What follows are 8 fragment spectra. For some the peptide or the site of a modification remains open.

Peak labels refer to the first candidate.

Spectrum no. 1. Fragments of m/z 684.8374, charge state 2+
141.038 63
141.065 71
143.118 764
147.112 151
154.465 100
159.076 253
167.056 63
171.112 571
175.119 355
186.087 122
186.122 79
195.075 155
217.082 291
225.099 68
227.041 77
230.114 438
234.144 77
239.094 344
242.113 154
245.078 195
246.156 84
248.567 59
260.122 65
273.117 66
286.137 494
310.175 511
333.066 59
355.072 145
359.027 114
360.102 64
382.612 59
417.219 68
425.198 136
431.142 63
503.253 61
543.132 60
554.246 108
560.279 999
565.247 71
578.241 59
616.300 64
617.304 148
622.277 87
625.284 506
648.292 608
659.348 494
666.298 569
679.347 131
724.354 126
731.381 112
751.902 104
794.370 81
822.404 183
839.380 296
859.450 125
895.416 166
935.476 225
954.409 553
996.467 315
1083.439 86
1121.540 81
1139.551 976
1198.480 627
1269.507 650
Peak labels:
141.065	b2-H2O+
147.112	y1+
159.076	b2+
234.144	y2+
242.113	b3-H2O+
260.122	b3+
679.347	y6+
794.370	y7+
895.416	y8+
996.467	y9+
Proposed peptides: {"TGTLTTN[Deamidated]QMSVSK": "85%"}
Calculated monoisotopic mass: 1367.6602 Da; Mass error: +0.0 ppm; Share of listed intensity explained: 10%; Bonds covered: 8 of 12; Source protein: Calcium-transporting ATPase (sca-1, G5EEK8); Protein positions: 355-367; Observed mass: 1367.660 Da

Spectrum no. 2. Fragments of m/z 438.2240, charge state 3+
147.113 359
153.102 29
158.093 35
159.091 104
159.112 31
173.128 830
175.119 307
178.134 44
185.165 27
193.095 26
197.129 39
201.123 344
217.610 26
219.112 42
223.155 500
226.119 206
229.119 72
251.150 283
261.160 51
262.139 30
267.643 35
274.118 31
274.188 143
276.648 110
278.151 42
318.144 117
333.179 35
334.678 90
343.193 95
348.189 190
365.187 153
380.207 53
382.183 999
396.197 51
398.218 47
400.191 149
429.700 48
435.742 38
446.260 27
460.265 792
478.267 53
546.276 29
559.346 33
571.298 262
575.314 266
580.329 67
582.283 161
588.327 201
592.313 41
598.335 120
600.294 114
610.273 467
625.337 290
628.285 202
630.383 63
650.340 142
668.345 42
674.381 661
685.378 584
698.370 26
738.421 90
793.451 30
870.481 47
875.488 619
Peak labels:
158.093	y1-NH3+
159.091	imm(W)
175.119	y1+
226.119	int PQ
274.188	y2+
334.678	y5-NH3++
343.193	y5++
382.183	b3-H2O+
400.191	b3+
460.265	y3+
571.298	y4-NH3+
588.327	y4+
592.313	y9++
600.294	a5+
610.273	b5-H2O+
628.285	b5+
668.345	y5-NH3+
685.378	y5+
Proposed peptides: {"Q[Deamidated]NRPMPQWVR": "95%"}
Calculated monoisotopic mass: 1311.6506 Da; Mass error: -0.3 ppm; Share of listed intensity explained: 43%; Bonds covered: 7 of 9; Source protein: Large ribosomal subunit protein eL39 (rpl-39, P52814); Protein positions: 19-28; Observed mass: 1311.650 Da

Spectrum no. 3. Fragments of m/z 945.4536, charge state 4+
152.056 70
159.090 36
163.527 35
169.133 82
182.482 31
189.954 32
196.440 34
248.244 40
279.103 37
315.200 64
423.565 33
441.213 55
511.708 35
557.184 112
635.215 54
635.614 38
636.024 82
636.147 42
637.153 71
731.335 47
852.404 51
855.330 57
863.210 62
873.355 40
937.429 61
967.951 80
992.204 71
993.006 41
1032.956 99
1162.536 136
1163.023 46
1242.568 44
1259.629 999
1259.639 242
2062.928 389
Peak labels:
159.090	imm(W)
315.200	y3+
852.404	b14++
1259.629	y11+
2062.928	b17+
Proposed peptides: {"NRFSATQALDHEWFTEEPYPVPPEEFPTFPAK picked at isotope +1": "60%"}
Observed mass: 3777.785 Da (M+1 peak)

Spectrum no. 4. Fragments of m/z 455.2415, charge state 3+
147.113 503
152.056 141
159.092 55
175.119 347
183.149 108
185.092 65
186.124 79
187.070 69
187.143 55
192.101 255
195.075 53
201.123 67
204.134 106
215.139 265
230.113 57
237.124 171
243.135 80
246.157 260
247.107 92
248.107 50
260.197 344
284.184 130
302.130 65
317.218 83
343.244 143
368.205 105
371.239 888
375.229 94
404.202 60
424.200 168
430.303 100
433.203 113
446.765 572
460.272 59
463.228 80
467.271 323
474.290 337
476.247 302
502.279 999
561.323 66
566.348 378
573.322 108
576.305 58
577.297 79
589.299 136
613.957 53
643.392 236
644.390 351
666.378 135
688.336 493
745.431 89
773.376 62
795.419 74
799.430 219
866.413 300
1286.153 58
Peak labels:
147.113	y1+
186.124	b3++
243.135	b4-NH3++
260.197	y2+
343.244	a3+
371.239	b3+
375.229	y3+
474.290	y4+
502.279	b4+
561.323	y5+
573.322	b5+
688.336	b6+
773.376	y7-NH3+
Proposed peptides: {"RTLMADNSVDLK picked at isotope +1": "99%"}
Calculated monoisotopic mass: 1361.6973 Da; Share of listed intensity explained: 39%; Bonds covered: 9 of 11; Source protein: Target of EGR1 protein 1 (parn-2, Q9NA76); Protein positions: 412-423; Observed mass: 1362.703 Da (M+1 peak)

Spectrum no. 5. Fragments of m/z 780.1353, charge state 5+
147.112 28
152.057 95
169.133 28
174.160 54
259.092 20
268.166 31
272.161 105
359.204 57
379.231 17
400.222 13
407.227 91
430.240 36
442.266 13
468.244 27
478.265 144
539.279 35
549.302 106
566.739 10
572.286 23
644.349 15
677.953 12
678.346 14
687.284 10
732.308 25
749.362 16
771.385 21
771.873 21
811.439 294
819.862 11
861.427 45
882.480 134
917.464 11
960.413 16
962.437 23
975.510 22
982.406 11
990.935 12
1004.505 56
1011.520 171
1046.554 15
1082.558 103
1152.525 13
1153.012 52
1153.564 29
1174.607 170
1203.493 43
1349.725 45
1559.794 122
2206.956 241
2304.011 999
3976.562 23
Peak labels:
147.112	y1+
572.286	b5+
732.308	b6+
960.413	b8+
962.437	y16++
982.406	y17-NH3++
990.935	y17++
1152.525	y20++
1203.493	b10+
2206.956	y19+
2304.011	y20+
Proposed peptides: {"AYHTVC[Carbamidomethyl]IDENMEEPPEGDWSC[Carbamidomethyl]AHC[Carbamidomethyl]IEHGPEVVK picked at isotope +1": "90%"}
Calculated monoisotopic mass: 3894.6382 Da; Share of listed intensity explained: 38%; Bonds covered: 9 of 32; Source protein: Protein let-418 (let-418, G5EBZ4); Protein positions: 277-309; Observed mass: 3895.640 Da (M+1 peak)

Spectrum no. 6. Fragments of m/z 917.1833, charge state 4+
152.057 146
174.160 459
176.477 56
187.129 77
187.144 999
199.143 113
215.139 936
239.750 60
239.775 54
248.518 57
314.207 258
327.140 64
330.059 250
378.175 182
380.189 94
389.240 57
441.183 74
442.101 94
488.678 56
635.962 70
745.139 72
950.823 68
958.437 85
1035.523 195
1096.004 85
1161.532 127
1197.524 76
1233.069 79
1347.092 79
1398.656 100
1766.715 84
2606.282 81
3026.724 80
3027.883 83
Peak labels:
187.144	a2+
199.143	int VV
215.139	b2+
314.207	b3+
389.240	y3+
958.437	y16++
1035.523	y9+
1161.532	y19++
1347.092	y23++
Proposed peptides: {"TIVVSGNSLTNDAADQYESM[Oxidation]EQFIHSHVADIEK picked at isotope +1": "60%"}
Observed mass: 3664.704 Da (M+1 peak)

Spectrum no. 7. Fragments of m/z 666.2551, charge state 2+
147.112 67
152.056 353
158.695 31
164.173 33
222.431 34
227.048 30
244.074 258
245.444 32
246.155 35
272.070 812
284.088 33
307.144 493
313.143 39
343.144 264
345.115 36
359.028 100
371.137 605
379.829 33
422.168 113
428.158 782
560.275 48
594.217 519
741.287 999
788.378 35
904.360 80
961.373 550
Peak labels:
147.112	y1+
244.074	a2+
272.070	b2+
307.144	y2+
343.144	a3+
371.137	b3+
422.168	y3+
428.158	b4+
594.217	y5+
741.287	y6+
904.360	y7+
961.373	y8+
Proposed peptides: {"C[Carbamidomethyl]Q[Ammonia-loss]VGYFGDDC[Carbamidomethyl]K": "75%"}
Observed mass: 1330.496 Da

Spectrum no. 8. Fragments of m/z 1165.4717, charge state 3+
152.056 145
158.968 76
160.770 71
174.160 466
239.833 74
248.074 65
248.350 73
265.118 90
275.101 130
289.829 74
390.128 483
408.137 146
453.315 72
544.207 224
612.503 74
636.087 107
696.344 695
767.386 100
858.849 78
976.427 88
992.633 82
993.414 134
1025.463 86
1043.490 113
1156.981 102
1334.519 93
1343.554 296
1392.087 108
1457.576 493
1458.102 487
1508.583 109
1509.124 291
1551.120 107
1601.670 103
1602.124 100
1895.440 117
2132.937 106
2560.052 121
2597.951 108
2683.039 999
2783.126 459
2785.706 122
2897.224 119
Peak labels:
265.118	a2+
275.101	b2-H2O+
390.128	b3-H2O+
408.137	b3+
696.344	y5+
767.386	y6+
1043.490	y8+
1392.087	y23++
1457.576	y24++
2783.126	y23+
Proposed peptides: {"EYDATMVNEEDDEVEHDEANDEFAPYFNR picked at isotope +1": "60%"}
Observed mass: 3493.393 Da (M+1 peak)

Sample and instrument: Organism: Caenorhabditis elegans. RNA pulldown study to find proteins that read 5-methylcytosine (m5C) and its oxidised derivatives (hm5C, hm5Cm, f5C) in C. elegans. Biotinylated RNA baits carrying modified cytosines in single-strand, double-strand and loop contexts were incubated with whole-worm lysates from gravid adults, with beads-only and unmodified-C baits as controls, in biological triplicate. Protein digestion was performed with trypsin. The instrument in this experiment was Q Exactive. Fragment m/z values are singly charged equivalents where a charge could be assigned, and as recorded otherwise.